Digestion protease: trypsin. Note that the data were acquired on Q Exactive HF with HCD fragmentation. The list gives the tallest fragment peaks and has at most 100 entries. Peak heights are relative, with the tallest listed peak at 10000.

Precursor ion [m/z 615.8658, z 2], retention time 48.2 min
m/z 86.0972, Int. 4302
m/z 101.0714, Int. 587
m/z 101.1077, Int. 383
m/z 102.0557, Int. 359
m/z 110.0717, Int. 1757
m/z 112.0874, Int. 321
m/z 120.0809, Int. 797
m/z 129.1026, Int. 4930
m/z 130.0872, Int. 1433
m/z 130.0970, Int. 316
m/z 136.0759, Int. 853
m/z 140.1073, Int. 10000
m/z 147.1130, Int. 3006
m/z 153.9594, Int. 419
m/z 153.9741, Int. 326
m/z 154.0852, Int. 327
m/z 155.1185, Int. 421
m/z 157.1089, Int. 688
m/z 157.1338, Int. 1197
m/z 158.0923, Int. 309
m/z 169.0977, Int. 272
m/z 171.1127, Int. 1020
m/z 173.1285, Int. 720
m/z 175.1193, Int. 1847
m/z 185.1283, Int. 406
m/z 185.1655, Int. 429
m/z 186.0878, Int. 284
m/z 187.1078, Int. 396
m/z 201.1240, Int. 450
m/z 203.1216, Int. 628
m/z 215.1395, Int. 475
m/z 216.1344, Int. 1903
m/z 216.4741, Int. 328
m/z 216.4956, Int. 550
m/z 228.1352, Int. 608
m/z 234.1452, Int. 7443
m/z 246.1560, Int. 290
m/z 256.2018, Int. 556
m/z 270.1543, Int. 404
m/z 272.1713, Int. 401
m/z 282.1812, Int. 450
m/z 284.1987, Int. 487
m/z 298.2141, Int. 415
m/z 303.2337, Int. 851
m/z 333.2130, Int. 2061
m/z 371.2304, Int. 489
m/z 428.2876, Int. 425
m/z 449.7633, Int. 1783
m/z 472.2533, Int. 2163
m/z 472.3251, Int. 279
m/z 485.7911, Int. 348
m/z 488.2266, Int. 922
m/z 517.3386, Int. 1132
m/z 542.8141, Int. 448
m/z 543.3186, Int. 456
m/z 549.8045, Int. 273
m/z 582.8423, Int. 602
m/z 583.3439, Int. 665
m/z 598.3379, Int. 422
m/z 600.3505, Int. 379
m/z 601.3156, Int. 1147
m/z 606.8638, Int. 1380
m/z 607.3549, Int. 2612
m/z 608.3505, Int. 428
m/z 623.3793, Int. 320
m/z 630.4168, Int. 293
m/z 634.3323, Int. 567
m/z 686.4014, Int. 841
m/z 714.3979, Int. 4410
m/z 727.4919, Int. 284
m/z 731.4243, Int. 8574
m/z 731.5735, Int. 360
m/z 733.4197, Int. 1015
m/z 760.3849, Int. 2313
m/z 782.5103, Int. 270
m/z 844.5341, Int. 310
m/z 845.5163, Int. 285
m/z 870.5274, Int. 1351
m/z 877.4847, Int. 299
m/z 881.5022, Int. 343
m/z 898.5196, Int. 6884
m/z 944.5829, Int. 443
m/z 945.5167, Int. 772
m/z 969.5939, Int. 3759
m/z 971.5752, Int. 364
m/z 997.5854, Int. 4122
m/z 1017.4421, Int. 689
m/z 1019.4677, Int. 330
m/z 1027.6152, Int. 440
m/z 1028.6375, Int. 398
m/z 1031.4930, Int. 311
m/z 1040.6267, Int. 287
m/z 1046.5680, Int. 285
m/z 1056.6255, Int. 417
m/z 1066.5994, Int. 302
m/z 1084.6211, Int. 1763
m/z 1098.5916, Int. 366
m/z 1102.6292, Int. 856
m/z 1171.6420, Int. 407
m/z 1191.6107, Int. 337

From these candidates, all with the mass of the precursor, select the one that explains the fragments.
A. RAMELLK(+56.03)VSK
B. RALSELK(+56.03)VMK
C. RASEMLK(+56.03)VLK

Candidate A.

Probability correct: 90%
Identified fragments: 147.1130 [y1], 234.1452 [y2], 333.2130 [y3], 517.3386 [y4], 630.4168 [y5], 488.2266 [b4], 601.3156 [b5], 714.3979 [b6], 898.5196 [b7], 449.7633 [b7(2+)], 997.5854 [b8], 1084.6211 [b9], 542.8141 [b9(2+)], 129.1026 [y1-H2O], 130.0872 [y1-NH3], 216.1344 [y2-H2O], 686.4014 [a6], 870.5274 [a7], 969.5939 [a8], 1056.6255 [a9], 606.8638 [precursor-H2O(2+)], 607.3549 [precursor-NH3(2+)], 169.0977 [internal VS-H2O], 187.1078 [internal VS], 256.2018 [internal K(+56.03)V-CO], 284.1987 [internal K(+56.03)V], 298.2141 [internal LK(+56.03)], 371.2304 [internal K(+56.03)VS], 86.0972 [immonium L/I], 101.1077 [immonium K], 102.0557 [immonium E], 112.0874 [immonium R-NH3], 543.3186 [b9(2+)+i]